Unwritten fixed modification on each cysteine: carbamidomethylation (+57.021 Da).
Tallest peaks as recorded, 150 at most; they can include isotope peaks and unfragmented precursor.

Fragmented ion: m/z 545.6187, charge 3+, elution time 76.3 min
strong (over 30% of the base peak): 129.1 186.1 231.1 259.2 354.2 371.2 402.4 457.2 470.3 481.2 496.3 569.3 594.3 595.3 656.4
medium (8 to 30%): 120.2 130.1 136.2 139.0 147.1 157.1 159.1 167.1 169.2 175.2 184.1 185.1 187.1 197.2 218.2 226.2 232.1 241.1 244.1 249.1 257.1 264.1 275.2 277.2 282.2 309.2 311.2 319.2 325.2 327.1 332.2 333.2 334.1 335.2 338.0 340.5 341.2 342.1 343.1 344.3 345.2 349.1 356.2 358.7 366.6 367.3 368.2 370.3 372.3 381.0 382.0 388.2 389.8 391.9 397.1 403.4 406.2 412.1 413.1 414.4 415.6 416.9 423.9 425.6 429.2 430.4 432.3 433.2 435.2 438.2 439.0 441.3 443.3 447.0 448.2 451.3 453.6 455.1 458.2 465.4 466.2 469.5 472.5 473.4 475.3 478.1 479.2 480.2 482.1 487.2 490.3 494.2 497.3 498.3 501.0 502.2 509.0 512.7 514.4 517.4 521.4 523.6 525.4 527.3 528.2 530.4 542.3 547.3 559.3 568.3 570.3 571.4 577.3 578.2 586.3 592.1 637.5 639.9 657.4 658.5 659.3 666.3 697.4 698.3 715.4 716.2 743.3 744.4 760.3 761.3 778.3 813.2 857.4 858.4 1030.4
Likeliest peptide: KGT[+79.9663]INPSNSSVVPVR, probability 0.98
Modified residues: phosphorylation on T3; Chemical formula: C66H116N21O25P; Theoretical neutral mass: 1633.8189 Da; Precursor error: +9.4 ppm; Intensity explained: 26%; Cleavages seen: 9 of 14; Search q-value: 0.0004; From protein: Serine/threonine-protein kinase YPK1 (YPK1, P12688); Observed mass: 1633.834 Da
Marked peaks: [(175.2, "y1"), (371.2, "y3"), (470.3, "y4"), (569.3, "y5"), (656.4, "y6"), (743.3, "y7"), (857.4, "y8"), (429.2, "y8^2+"), (521.4, "y10^2+"), (186.1, "b2"), (594.3, "b5"), (778.3, "b7"), (389.8, "b7^2+"), (490.3, "b9^2+"), (157.1, "y1-H2O"), (354.2, "y3-NH3"), (349.1, "b3-H2O"), (496.3, "b5-H3PO4"), (481.2, "b9-H2O^2+"), (570.3, "y5 13C"), (657.4, "y6 13C"), (744.4, "y7 13C")]

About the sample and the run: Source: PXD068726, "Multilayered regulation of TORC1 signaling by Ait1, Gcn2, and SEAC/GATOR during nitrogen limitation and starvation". The material is from Saccharomyces cerevisiae. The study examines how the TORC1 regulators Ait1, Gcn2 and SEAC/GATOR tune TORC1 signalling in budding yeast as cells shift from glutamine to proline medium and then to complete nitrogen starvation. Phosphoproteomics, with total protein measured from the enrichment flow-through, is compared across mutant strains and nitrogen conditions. Enzyme: trypsin. For these measurements the instrument was Orbitrap Fusion Lumos. Fragment m/z values are accurate only to about 0.5.